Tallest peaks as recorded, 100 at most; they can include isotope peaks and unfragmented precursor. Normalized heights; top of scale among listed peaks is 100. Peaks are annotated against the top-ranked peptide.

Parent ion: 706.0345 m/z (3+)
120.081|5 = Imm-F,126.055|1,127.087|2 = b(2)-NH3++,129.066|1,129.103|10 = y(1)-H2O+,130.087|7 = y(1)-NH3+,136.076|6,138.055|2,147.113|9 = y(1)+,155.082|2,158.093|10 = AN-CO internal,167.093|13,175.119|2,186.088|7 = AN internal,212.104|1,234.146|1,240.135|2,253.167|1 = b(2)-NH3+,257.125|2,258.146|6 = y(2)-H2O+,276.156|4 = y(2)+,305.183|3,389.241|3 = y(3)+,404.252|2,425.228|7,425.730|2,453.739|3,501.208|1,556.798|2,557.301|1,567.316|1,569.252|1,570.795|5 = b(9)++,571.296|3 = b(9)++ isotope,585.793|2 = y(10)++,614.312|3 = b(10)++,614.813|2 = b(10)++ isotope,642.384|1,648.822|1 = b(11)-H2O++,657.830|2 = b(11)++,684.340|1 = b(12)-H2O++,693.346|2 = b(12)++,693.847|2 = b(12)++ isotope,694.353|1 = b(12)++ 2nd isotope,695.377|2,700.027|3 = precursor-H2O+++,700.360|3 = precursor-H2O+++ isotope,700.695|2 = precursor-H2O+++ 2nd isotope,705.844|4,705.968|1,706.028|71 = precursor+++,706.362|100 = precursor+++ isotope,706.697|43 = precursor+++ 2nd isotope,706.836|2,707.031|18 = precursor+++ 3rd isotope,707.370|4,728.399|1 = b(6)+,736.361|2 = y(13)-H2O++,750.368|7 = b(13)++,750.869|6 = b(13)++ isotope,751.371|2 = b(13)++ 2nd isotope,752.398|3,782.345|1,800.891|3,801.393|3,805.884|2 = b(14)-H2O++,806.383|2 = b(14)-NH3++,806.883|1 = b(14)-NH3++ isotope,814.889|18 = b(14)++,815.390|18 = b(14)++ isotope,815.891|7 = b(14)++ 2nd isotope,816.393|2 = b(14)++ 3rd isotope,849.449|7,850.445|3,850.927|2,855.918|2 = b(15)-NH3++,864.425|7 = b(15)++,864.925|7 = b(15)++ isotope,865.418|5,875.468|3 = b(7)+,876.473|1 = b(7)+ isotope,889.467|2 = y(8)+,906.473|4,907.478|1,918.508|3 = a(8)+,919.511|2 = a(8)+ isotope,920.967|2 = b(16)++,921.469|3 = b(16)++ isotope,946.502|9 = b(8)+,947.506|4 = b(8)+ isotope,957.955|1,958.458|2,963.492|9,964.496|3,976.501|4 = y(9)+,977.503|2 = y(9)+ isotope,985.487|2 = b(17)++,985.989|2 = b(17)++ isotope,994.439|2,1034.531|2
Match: LREEVTFAH(+57.02)SSANEVLEK - probable, 90%
Modified residues: carbamidomethylation on H9 | Bond coverage: 12 of 17 | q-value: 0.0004 | Organism: Bombyx mori | Precursor neutral mass: 2115.082 Da | Residues the ladder does not order: L1-T6

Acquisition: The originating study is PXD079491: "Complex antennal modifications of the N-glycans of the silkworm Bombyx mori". The analysed material came from Bombyx mori. Sample details: extract: HILIC glycopeptide enrichment, trypsin in-solution digest. Cleaved with trypsin. The instrument in this experiment was Q Exactive HF; ions were fragmented by HCD.